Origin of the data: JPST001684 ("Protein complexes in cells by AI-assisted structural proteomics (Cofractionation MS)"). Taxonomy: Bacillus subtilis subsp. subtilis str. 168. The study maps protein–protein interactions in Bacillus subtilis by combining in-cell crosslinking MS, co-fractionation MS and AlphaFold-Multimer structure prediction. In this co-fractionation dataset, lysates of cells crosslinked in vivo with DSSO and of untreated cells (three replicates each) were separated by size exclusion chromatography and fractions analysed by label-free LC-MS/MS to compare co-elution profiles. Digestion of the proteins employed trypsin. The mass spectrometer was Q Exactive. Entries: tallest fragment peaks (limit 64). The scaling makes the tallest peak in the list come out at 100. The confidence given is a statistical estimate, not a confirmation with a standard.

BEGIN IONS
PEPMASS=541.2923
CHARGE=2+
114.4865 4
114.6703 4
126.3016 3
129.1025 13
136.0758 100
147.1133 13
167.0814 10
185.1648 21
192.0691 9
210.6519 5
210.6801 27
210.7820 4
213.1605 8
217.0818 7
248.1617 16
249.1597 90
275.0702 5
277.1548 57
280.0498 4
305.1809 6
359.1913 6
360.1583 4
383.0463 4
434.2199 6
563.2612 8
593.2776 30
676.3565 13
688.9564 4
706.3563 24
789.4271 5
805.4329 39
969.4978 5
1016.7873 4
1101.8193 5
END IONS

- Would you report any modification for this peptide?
  No, none to report.

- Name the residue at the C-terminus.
  That is lysine (K).

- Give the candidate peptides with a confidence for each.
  {"LYVISEETK": "almost certain"}

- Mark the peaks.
  129.1025: y1-H2O | 136.0758: imm. Y | 147.1133: y1 | 185.1648: int. VI-CO | 213.1605: int. VI | 217.0818: int. SE | 248.1617: y2 | 249.1597: a2 | 277.1548: b2 | 359.1913: y3-H2O | 593.2776: y5 | 706.3563: y6 | 805.4329: y7

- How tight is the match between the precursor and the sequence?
  The m/z should be 541.2924 in theory, so the error is -0.2 ppm.

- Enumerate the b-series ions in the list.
  b2.

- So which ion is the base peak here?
  Ion: imm. Y. m/z: 136.0758. Corresponds to the immonium ion of tyrosine.

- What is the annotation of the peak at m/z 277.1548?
  For m/z 277.1548, the assignment is b2: the first 2 residues (LY), charge 1+.